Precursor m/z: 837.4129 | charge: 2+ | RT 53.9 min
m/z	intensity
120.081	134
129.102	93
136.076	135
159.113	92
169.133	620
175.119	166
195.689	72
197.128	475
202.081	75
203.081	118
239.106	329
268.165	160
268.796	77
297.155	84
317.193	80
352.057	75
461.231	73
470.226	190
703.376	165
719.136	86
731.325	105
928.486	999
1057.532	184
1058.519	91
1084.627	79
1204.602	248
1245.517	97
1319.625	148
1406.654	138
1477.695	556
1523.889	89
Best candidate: PVASDFEPQGLSEAAR
Estimated confidence: 0.99
Mods: none | Elemental formula: C72H112N20O26 | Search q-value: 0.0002
Explained peaks:
120.081	134	imm F
129.102	93	?
136.076	135	?
159.113	92	?
169.133	620	a2
175.119	166	y1
195.689	72	?
197.128	475	b2
202.081	75	?
203.081	118	?
239.106	329	?
268.165	160	b3
268.796	77	?
297.155	84	?
317.193	80	y3
352.057	75	?
461.231	73	?
470.226	190	b5
703.376	165	y7
719.136	86	?
731.325	105	?
928.486	999	y9
1057.532	184	y10
1058.519	91	?
1084.627	79	?
1204.602	248	y11
1245.517	97	?
1319.625	148	y12
1406.654	138	y13
1477.695	556	y14
1523.889	89	?

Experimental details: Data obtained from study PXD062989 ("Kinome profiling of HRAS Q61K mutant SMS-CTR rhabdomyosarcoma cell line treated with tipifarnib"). The sample was obtained from Homo sapiens. The sample: strain: SMS-CTR; material: rhabdomyosarcoma cell line; genotype: HRAS Q61K mutant; extract: multiplexed kinase inhibitor bead enrichment. Proteins were subjected to digestion with trypsin. Acquisition: HCD on Q Exactive HF.